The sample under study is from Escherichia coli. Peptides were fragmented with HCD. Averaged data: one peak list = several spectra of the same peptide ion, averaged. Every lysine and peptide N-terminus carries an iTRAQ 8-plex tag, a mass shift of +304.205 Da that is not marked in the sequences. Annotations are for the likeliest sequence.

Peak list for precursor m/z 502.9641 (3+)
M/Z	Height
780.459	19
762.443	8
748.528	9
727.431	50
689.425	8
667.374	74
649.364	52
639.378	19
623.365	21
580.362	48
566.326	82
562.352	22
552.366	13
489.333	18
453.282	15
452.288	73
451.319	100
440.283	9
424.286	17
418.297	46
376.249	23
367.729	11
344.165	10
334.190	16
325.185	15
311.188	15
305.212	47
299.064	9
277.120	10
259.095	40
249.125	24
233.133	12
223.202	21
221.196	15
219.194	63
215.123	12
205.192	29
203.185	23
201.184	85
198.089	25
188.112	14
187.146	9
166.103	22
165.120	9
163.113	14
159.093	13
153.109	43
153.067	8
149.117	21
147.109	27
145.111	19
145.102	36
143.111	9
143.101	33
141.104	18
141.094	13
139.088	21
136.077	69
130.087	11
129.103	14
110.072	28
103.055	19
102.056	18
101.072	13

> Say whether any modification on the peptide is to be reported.
Nope.

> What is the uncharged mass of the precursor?
Subtract 1.00728 from the m/z and multiply the result by 3: 1505.870 Da.

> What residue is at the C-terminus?
Lysine, written K.

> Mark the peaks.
[(451.319, "y1 +K"), (580.362, "y2 +E"), (727.431, "y3 +F"), (566.326, "b2 +FN"), (667.374, "b3 +T"), (780.459, "b4 +L"), (562.352, "y2-H2O"), (649.364, "b3-H2O"), (762.443, "b4-H2O"), (424.286, "a1"), (639.378, "a3"), (102.056, "imm. E"), (305.212, "whole tag")]

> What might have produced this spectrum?
- FNTLFEK (prob. 99%)

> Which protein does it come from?
Multidrug resistance protein MdtF (mdtF, P37637), residues 514 to 520.

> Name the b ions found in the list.
b2, b3 and b4.